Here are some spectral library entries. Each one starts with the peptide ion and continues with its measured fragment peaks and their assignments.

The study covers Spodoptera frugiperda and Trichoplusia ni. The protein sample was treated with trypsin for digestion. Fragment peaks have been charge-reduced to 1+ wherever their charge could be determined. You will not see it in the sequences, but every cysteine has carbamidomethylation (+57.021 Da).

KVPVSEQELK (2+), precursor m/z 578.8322
120.0806	2	?
129.1025	32	y1-H2O
133.0611	4	?
147.1129	1	y1
149.0443	2	?
169.1339	5	internal VP-CO
183.1493	4	?
190.0817	1	?
197.1279	2	internal VP
210.1594	1	b2-H2O
221.0839	2	?
228.1710	5	b2
233.1651	8	?
239.0949	2	?
260.1959	2	y2
261.1602	9	?
277.1182	2	?
284.0868	2	?
285.0084	3	?
287.0076	1	?
299.0607	3	?
301.0600	2	?
301.1142	6	?
319.1260	4	?
355.0701	9	?
357.0687	9	?
390.2006	3	?
400.9832	1	?
419.9924	1	?
447.2259	1	?
466.1947	2	?
474.1806	1	internal SEQE
670.3066	5	internal PVSEQE
733.3748	18	y6
771.3795	2	?
783.3874	3	?
832.4424	6	y7
911.4838	1	y8-H2O
929.4946	100	y8
1028.5760	4	?
Assignment confidence: confident

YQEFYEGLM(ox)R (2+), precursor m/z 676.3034
120.0810	4	imm(F)
120.2507	3	?
126.2545	5	?
129.1021	7	?
136.0649	5	?
136.0760	100	imm(Y)
167.4894	5	?
175.1190	10	y1
178.2112	24	?
179.8487	5	?
181.0968	47	?
198.0866	5	?
243.0041	5	?
258.1083	7	internal QE
267.8188	5	?
275.1027	8	b2-NH3
292.1285	43	b2
326.1055	7	?
404.1454	7	b3-NH3
421.1727	21	b3
428.2642	6	y4-CH4SO
492.2616	6	y4
563.3013	22	?
589.2361	16	?
604.7880	6	?
621.3047	20	y5
631.3027	7	?
644.8209	13	?
646.3173	8	?
648.3749	8	?
720.3701	26	y6-CH4SO
741.3435	7	?
784.3658	25	y6
867.4398	26	y7-CH4SO
931.4326	20	y7
996.4835	90	y8-CH4SO
1060.4738	64	y8
1107.5138	7	?
1171.5046	8	y9-NH3
Assignment confidence: confident

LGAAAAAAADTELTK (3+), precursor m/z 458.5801
120.0807	30	?
129.1023	36	y1-H2O
130.0857	10	y1-NH3
136.0761	74	?
143.0819	21	?
147.1126	35	y1
173.1290	13	?
175.1189	23	?
178.2358	15	?
197.1280	11	?
199.1077	35	?
199.1805	10	?
200.1042	32	internal GAA
201.1241	11	?
213.0882	12	?
214.1181	13	internal AAA
215.1392	13	?
227.1030	10	?
227.1759	31	?
231.0975	14	?
231.1490	11	?
235.1101	8	?
235.1447	30	?
241.0819	9	?
246.1553	41	?
248.1599	38	y2
260.1974	12	?
271.1390	15	internal GAAA
297.1572	8	?
299.0631	9	?
328.1161	10	?
339.2024	25	?
342.1776	41	?
346.1293	12	?
356.2270	8	?
357.2253	10	?
361.2462	12	y3
384.2256	36	b5
410.2423	24	?
413.2161	25	?
455.2627	60	b6
490.2902	10	y4
522.2679	10	y11-H2O++
526.3018	39	b7
545.3315	43	?
569.3069	57	?
586.3909	14	?
588.3141	11	?
591.3372	59	y5
607.3307	21	?
608.3246	40	?
656.3209	14	?
658.4167	10	?
668.3770	31	b9
689.3595	57	?
706.3631	100	y6
716.4199	27	?
760.3761	21	y7-NH3
769.4116	12	?
777.4056	88	y7
800.3917	25	?
818.4092	29	?
848.4381	41	y8
919.4718	10	y9
Assignment confidence: confident

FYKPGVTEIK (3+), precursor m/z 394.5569
120.0810	100	imm(F)
129.0914	3	?
129.1024	78	y1-H2O
130.0861	8	y1-NH3
131.0827	1	?
136.0757	21	imm(Y)
147.1129	13	y1
147.4135	7	?
147.4207	2	?
155.0806	3	internal PG
157.1336	8	?
172.5245	2	?
173.1273	2	internal VT-CO
201.1240	3	internal VT
203.1046	2	internal TE-CO
217.5254	2	?
226.1558	2	internal KP
231.0982	8	internal TE
247.1445	2	?
251.8266	2	?
254.1498	6	internal PGV
260.1978	15	y2
275.1399	3	?
283.1448	9	a2
292.1654	8	internal YK
337.1879	3	?
354.2506	3	?
355.1973	2	internal PGVT
365.1766	2	?
371.2310	3	y3-H2O
382.2472	2	internal KPGV
389.2371	2	y3
436.2697	3	y8++
456.2486	3	?
466.2302	3	?
484.2424	18	internal PGVTE
490.2852	16	y4
517.3152	2	?
569.3316	3	?
589.3467	8	y5
597.3219	3	internal PGVTEI
603.3467	3	?
628.3679	2	y6-H2O
646.3776	8	y6
690.3946	5	?
725.4224	2	y7-H2O
743.4308	94	y7
858.8818	2	?
Assignment confidence: confident

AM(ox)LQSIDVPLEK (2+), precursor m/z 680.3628
120.0804	3	?
125.2834	2	?
129.1021	2	y1-H2O
136.0762	2	?
138.0234	2	?
138.0551	37	?
147.1133	4	y1
155.0814	3	b2-CH4SO
171.1127	2	?
175.1190	4	?
178.2383	3	?
183.0389	2	?
183.1125	2	?
200.1403	4	?
202.0531	12	?
205.0988	2	?
211.1431	3	?
219.0803	28	b2
221.0766	2	?
228.1348	27	?
229.0931	8	?
233.1319	2	?
242.1500	4	?
258.1457	4	y2-H2O
268.1663	2	b3-CH4SO
276.1555	3	y2
317.1936	10	?
325.1513	8	?
332.1645	4	b3
340.1876	4	internal PLE
342.1781	33	?
349.1938	3	?
393.2139	3	?
410.2426	2	?
427.2643	3	?
469.2808	2	?
486.2931	83	y4
585.3641	12	y5
640.3517	3	?
640.7713	3	?
647.3116	20	?
670.3850	2	?
701.3893	4	?
759.8370	2	?
760.4041	17	?
761.3916	3	?
764.4171	4	?
813.4606	2	?
814.4669	4	?
885.4241	2	?
900.5074	9	y8
901.5087	30	?
901.9535	2	?
907.4644	100	?
991.5430	7	?
1011.5418	8	y9-NH3
1020.5522	14	?
1021.5754	3	?
1029.5685	12	?
1127.5869	2	?
1134.5865	18	?
1142.6677	15	?
1259.6156	3	?
1260.5988	4	?
Assignment confidence: confident

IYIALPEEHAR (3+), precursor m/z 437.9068
120.0805	3	?
129.1019	1	?
136.0650	1	?
136.0758	24	imm(Y)
147.3877	1	?
157.1340	8	internal IA-CO
175.1187	4	y1
178.2361	2	?
185.1286	12	internal IA
199.1068	1	internal PE-CO
221.1285	13	?
227.1025	2	internal PE
249.1282	2	?
249.1598	28	a2
277.1547	15	b2
348.1920	5	internal YIA
351.6714	1	?
383.2132	4	y3
426.2230	2	y7++
512.2577	9	y4
580.5562	1	?
641.2973	9	y5
721.3247	1	y6-NH3
738.3529	100	y6
851.4361	5	y7
852.4500	1	?
922.4813	12	y8
923.4724	6	?
Assignment confidence: confident